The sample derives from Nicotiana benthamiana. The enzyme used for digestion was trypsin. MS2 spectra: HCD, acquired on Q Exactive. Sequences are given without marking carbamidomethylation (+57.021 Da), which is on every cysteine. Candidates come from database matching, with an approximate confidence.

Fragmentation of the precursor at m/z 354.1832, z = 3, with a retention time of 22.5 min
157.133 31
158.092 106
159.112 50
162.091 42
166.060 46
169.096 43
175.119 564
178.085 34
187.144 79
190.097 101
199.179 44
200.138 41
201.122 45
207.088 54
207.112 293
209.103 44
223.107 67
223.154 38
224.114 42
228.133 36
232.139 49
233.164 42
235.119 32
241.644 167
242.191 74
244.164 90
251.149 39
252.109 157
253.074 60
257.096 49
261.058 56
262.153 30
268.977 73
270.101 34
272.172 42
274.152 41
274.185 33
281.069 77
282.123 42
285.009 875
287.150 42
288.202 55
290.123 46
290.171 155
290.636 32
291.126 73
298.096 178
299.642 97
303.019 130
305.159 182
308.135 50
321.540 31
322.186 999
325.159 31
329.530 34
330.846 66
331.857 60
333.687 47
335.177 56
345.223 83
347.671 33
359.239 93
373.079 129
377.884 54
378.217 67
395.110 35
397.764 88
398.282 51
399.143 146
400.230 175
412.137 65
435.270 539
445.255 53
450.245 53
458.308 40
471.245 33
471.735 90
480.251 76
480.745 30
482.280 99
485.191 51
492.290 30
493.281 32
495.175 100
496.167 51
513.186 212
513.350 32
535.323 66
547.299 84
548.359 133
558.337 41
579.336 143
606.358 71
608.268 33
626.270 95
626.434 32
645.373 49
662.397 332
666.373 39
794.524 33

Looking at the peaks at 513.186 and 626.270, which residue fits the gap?
The match is leucine or isoleucine (L/I): gap 113.084, residue mass 113.084.

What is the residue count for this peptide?
8 residues long.

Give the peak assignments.
175.119 -> y1, 322.186 -> y2, 435.270 -> y3, 548.359 -> y4, 662.397 -> y5, 400.230 -> y6++, 480.251 -> y7++, 399.143 -> b3, 513.186 -> b4, 257.096 -> b4++, 626.270 -> b5, 158.092 -> y1-NH3, 305.159 -> y2-NH3, 645.373 -> y5-NH3, 471.735 -> y7-NH3++, 495.175 -> b4-H2O, 485.191 -> a4, 412.137 -> int(CHN)

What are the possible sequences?
TCHNLIFR - 0.99

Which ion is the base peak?
m/z: 322.186 | Ion: y2 | Description: the last 2 residues (FR), charge 1+

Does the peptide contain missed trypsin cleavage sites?
Zero missed sites.

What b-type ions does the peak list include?
b3, b4 and b5.